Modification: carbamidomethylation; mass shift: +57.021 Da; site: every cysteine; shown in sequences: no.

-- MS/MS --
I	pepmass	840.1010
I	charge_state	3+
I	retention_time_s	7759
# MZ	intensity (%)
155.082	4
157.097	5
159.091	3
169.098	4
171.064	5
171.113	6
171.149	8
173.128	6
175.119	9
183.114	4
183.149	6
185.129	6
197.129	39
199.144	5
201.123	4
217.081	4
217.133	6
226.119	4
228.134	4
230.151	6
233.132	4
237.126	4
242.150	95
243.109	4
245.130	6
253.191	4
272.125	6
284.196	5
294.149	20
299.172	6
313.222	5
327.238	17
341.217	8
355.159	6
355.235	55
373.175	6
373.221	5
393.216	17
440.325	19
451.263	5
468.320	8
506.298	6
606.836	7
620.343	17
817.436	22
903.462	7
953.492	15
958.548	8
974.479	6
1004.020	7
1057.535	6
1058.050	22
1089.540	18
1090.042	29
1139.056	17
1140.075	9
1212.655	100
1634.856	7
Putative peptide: AAVVGDTVGDPFKDTSGPALNIVM[+15.9949]K
Probability: 0.90
Formula: C110H180N28O37S
Calculated mass: 2517.2785 Da
Mass error: +1.1 ppm
Bond coverage: 10 of 24
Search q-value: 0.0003
Residues whose order the peaks leave open: A1-V3, G5-V8, G9-D10, P11-S16, P18-L20, M24-K25
Fragment matches:
- b3, 242.150
- y21 2+ M+1, 1090.042
- y15 2+, 817.436
- y2, 294.149
- y21 2+, 1089.540
- y3, 393.216
- y5, 620.343
- b4, 341.217
- y9, 958.548
- y17 2+, 903.462
- y21-CH4SO 2+, 1057.535
- internal VGDT, 373.175
- internal ALN, 299.172
- y4, 506.298
- y2-CH4SO, 230.151
- internal VGD, 272.125
- a4, 313.222
- y8 2+, 451.263
- internal PFK, 373.221
- internal GPA, 226.119

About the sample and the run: Log-phase biomass pooled from duplicate cultures; SDS/HEPES lysis, DTT/iodoacetamide, magnetic bead (SP3-like) cleanup, overnight trypsin digestion; reverse-phase LC-MS/MS on a Q Exactive, technical triplicate injections, spectral counting. Recorded for this sample: organism: Thalassiosira pseudonana; strain: CCMP1335; material: whole cells; treatment: cobalt added (no zinc); time: log phase; medium: EDTA-buffered trace metal seawater medium. The protease used was trypsin. Run on Q Exactive.